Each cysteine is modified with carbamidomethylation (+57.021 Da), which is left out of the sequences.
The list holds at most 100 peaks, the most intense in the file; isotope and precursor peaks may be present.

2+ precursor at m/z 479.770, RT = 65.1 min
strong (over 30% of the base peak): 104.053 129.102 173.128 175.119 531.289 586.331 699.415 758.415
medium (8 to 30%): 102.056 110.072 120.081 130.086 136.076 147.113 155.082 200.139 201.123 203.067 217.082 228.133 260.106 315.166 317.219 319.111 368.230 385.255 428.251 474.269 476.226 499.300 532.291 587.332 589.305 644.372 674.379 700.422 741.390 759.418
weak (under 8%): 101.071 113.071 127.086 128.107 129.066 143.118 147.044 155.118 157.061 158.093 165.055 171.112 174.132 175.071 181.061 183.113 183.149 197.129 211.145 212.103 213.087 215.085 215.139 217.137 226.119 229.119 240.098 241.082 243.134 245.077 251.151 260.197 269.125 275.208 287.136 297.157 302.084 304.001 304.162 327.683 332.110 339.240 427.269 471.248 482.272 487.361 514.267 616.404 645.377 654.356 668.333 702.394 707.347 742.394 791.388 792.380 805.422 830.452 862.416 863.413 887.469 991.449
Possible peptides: {"SLNLGGIER": 0.99}
Calculated monoisotopic mass: 957.5243 Da | Matched intensity: 43% | Stretches of unproven order: S1-L2, G6-I7
Labelled peaks: 173.128 a2, 531.289 y5, 758.415 y7, 175.119 y1, 644.372 y6, 201.123 b2, 741.390 y7-NH3, 759.418 y7 iso1, 315.166 b3, 532.291 y5 iso1, 474.269 y4, 228.133 int(LGG), 428.251 b4, 102.056 imm(E), 645.377 y6 iso1, 183.113 b2-H2O, 742.394 y7-NH3 iso1, 287.136 y2-NH3, 158.093 y1-NH3, 304.162 y2, 174.132 a2 iso1, 297.157 b3-H2O, 514.267 y5-NH3

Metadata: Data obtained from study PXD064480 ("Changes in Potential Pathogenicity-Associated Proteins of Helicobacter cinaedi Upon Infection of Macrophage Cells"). Sample organism: Helicobacter cinaedi CCUG 18818 = ATCC BAA-847. Recorded for this sample: strain: ATCC BAA-847. Digestion was done with trypsin. Recorded on Q Exactive HF.